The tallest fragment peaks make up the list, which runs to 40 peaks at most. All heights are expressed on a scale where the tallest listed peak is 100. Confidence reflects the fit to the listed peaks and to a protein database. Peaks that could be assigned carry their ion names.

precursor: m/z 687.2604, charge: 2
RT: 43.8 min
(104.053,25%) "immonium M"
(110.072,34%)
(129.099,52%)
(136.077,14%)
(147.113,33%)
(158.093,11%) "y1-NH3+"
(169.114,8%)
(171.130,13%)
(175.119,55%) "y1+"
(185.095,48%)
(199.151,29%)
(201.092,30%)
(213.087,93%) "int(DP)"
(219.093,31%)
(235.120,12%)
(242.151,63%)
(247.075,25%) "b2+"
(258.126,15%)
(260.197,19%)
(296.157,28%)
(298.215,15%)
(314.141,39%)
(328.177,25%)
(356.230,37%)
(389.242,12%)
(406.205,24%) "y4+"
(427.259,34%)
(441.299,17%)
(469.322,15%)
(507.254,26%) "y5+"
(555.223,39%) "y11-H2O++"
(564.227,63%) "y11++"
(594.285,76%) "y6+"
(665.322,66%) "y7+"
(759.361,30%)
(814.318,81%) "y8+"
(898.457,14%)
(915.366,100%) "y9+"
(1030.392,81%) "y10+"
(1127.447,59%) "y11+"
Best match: MDPDTC(mmts)ASTGSSR
Confidence: 99%
PTMs: methylthio (MMTS) blocking on C6; Chemical formula: C50H84N16O23S3; Mass error: +0.4 ppm; Explained intensity: 55%; Bond coverage: 9 of 12; Stretches of unproven order: M1-D2, G10-S12

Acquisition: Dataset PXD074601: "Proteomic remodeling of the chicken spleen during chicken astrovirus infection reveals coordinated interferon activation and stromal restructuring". In terms of species, the sample is from Gallus gallus. Experimental condition: strain: specific-pathogen-free White Leghorn; material: spleen; time: 4 days post-infection. Proteolysis: trypsin. Instrument used: Q Exactive.